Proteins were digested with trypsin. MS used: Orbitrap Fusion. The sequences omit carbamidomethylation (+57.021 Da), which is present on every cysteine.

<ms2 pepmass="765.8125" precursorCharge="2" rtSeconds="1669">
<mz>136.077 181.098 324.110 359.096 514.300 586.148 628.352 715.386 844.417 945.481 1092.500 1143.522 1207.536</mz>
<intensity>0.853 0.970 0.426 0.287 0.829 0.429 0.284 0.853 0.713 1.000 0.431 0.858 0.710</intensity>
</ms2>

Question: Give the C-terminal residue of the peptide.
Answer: The residue is arginine (R).

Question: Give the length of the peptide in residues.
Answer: Its length is 12 residues.

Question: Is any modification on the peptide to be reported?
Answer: Yes. Modification list: oxidation on M4.

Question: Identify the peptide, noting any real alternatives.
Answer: YCDM(ox)TESNPLER
P(correct): 0.99

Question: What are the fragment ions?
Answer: y4 (514.300); y5 (628.352); y6 (715.386); y7 (844.417); y8 (945.481); y9 (1092.500); y10 (1207.536); b2 (324.110); immonium Y (136.077)

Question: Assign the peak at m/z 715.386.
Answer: The ion at m/z 715.386 is y6, corresponding to the last 6 residues (SNPLER), charge 1+.

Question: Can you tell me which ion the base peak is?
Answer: Ion: y8. m/z: 945.481. Corresponds to the last 8 residues (TESNPLER), charge 1+.

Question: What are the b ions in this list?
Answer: b2.